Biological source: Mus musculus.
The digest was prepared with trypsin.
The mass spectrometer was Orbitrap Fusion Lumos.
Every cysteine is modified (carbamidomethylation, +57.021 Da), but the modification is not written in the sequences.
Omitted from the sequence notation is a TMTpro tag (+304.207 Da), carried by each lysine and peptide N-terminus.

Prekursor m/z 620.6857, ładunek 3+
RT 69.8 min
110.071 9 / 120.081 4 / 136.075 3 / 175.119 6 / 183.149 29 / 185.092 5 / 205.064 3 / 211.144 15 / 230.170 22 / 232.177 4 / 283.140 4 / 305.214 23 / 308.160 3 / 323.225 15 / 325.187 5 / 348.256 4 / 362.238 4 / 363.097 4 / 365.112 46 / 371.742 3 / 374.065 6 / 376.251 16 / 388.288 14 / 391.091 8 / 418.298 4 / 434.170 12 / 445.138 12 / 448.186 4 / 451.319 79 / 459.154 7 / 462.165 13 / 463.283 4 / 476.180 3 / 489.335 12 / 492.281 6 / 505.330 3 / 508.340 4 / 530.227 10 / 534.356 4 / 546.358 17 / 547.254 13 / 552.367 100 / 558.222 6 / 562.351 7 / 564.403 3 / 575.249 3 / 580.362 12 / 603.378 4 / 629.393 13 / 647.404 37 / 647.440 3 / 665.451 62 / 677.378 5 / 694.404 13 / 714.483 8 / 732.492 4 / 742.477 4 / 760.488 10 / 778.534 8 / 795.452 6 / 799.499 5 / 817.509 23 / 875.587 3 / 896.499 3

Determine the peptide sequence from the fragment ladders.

A neutral mass of 1859.035 Da follows from the precursor at m/z 620.6857 with charge 3+.

y ions read from the C-terminal end; the starting point is water plus a proton (19.018):
y1 451.319: +432.301 = K(+304.21)
y2 580.362: +129.043 = E
y3 694.404: +114.042 = N
y4 795.452: +101.048 = T
y5 896.499: +101.047 = T
Gap between the last y ion and the whole peptide (MH+): 963.54 = residues not identified by this step

b series, N-terminal residue first, counted from a proton (1.007):
b1 376.251: +375.244 = A with the terminal +304.21
b2 489.335: +113.084 = L/I
b3 546.358: +57.023 = G
b4 647.404: +101.046 = T
b5 760.488: +113.084 = L/I
b6 817.509: +57.021 = G

Joining the ladders at b 817.509 and y 896.499: 147.04 = M(+15.99)

For the matched peptide, ALGTLGM[Oxidation]TTNEK, the calculated mass is 1859.032 Da. The ladders do not distinguish L from I.

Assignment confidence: near certain
Peak labels: y1+ = 451.319 | y2+ = 580.362 | y3+ = 694.404 | y4+ = 795.452 | y5+ = 896.499 | b1+ = 376.251 | b2+ = 489.335 | b3+ = 546.358 | b4+ = 647.404 | b5+ = 760.488 | b6+ = 817.509 | y2-H2O+ = 562.351 | y3-NH3+ = 677.378 | b4-H2O+ = 629.393 | b5-H2O+ = 742.477 | b6-H2O+ = 799.499 | a1+ = 348.256 | a5+ = 732.492 | whole tag = 305.214